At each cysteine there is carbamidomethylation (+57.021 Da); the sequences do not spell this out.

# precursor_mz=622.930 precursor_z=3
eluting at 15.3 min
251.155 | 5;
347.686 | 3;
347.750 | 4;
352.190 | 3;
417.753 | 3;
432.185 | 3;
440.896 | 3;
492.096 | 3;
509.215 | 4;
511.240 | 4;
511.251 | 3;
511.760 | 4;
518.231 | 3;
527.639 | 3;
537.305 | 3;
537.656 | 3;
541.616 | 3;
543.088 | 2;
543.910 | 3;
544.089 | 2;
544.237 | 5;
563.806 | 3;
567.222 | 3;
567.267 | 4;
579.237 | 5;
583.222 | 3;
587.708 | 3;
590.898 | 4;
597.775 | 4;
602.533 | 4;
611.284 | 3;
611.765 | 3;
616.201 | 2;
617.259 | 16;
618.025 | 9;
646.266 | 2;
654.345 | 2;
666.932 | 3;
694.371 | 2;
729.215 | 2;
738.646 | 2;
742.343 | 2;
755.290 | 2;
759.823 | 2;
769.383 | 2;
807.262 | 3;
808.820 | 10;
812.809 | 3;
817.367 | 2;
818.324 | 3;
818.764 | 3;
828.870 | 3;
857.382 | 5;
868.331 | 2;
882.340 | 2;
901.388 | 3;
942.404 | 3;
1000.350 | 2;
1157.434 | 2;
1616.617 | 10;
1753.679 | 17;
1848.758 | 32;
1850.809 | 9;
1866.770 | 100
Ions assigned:
| m/z | ion |
|---|---|
| 251.155 | b2 |
| 347.686 | b6++ |
| 509.215 | b8-NH3++ |
| 617.259 | precursor-NH3+++ |
| 646.266 | b10++ |
| 694.371 | b6 |
| 808.820 | y13++ |
| 868.331 | y14-H2O++ |
| 1616.617 | y13 |
| 1753.679 | y14 |
| 1866.770 | precursor |
Proposed peptides:
1. IHTGERPY[+79.9663]PCPDCGK (prob. 90%)
Modified residues: phosphorylation on Y8
Chemical formula: C75H116N23O27PS2
Theoretical neutral mass: 1865.7590 Da
Matched intensity: 47%
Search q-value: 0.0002
Protein: Zinc finger protein 574 (ZNF574, Q6ZN55)
Species: Homo sapiens

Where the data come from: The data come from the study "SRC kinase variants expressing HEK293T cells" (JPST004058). The material is from Homo sapiens. Sample details: strain: HEK293T; material: cell lysate; extract: TiO2 phosphopeptide enrichment. Proteins were digested with trypsin.